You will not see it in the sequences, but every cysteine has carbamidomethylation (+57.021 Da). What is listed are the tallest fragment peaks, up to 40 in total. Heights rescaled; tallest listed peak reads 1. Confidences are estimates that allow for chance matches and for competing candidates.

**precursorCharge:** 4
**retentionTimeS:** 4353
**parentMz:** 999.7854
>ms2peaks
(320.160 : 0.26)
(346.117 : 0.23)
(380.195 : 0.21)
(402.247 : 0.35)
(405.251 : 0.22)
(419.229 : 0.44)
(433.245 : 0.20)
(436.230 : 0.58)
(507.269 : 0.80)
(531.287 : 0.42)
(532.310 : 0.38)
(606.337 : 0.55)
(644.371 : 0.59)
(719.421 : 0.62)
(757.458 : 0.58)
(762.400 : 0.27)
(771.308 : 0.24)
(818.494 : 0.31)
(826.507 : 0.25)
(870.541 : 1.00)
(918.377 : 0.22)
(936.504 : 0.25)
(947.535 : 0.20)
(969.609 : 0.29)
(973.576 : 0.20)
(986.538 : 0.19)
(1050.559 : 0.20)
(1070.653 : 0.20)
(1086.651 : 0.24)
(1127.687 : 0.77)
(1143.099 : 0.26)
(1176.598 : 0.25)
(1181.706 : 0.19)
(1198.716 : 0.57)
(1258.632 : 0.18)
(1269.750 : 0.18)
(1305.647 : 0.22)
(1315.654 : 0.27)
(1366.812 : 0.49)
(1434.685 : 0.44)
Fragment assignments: y3 +NLR (402.247), y4 +E (531.287), y5 +L (644.371), y6 +L (757.458), y7 +I (870.541), y8 +V (969.609), y9 +T (1070.653), y10 +G (1127.687), y11 +A (1198.716), y12 +A (1269.750), y13 +P (1366.812), b8 (826.507), b9 +F (973.576), b10 +L (1086.651), b17²⁺ (936.504), b19²⁺ +VE (1050.559), b21²⁺ +NA (1143.099), b21³⁺ (762.400), b23²⁺ +CA (1258.632), b24²⁺ +N (1315.654), y11-NH3 (1181.706), internal-NAC (346.117)
Putative IDs: {"SLLGKDVLFLKDCVGPEVENACANPAAGTVILLENLR": "99%"}
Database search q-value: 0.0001; Taxon: Mus musculus; Neutral mass: 3995.112 Da; Residues whose order the peaks leave open: S1-L8, K11-E17, V18-E19, N20-A21, C22-A23, N35-R37

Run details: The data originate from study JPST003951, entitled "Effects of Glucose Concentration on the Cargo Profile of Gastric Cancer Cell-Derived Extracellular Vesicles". Sample source (organism): Mus musculus. The sample: strain: GAN-KP gastric cancer cells; material: extracellular vesicles from conditioned medium. Enzyme: trypsin. Tandem mass spectra were obtained on Q Exactive.